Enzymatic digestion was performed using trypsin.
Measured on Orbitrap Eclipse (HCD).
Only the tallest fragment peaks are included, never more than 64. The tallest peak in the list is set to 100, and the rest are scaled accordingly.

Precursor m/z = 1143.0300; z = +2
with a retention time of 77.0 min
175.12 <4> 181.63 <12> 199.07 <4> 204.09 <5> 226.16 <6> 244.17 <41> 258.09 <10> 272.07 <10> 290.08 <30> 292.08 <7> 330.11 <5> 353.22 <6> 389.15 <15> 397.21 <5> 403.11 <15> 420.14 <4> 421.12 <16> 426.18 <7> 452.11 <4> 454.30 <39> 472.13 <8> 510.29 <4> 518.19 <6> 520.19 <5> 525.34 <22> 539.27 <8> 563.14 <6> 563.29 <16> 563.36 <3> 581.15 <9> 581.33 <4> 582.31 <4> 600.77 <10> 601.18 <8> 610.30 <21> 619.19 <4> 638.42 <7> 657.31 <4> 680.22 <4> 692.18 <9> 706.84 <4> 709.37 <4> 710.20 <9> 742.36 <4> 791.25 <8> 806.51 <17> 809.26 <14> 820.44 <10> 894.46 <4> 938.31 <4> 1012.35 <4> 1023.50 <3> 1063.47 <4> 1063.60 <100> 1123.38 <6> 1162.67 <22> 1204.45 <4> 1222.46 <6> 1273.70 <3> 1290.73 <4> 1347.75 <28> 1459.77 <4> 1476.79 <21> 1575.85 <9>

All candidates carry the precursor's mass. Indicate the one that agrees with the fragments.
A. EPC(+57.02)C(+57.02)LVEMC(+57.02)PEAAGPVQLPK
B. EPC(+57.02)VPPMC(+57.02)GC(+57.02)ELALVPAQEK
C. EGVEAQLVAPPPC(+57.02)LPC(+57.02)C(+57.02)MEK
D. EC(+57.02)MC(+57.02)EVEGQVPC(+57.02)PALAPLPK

Candidate D. The b and y ion matches total 1 for A, 0 for B, 0 for C and 19 for D.

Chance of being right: 99%
Peak identities: {"244.17": "y2", "454.30": "y4", "525.34": "y5", "638.42": "y6", "806.51": "y8", "1063.60": "y10", "1162.67": "y11", "1290.73": "y12", "1347.75": "y13", "1476.79": "y14", "1575.85": "y15", "290.08": "b2", "421.12": "b3", "581.15": "b4", "710.20": "b5", "809.26": "b6", "938.31": "b7", "1123.38": "b9", "1222.46": "b10", "226.16": "y2-H2O", "1273.70": "y12-NH3", "1459.77": "y14-NH3", "272.07": "b2-H2O", "403.11": "b3-H2O", "563.14": "b4-H2O", "692.18": "b5-H2O", "791.25": "b6-H2O", "1204.45": "b10-H2O", "258.09": "int. PC(+57.02)", "292.08": "int. C(+57.02)M", "353.22": "int. PALA", "389.15": "int. C(+57.02)EV", "426.18": "int. PC(+57.02)PA", "452.11": "int. C(+57.02)MC(+57.02)", "518.19": "int. C(+57.02)EVE", "520.19": "int. MC(+57.02)EV", "539.27": "int. PC(+57.02)PAL", "563.36": "int. PALAPL", "610.30": "int. PC(+57.02)PALA"}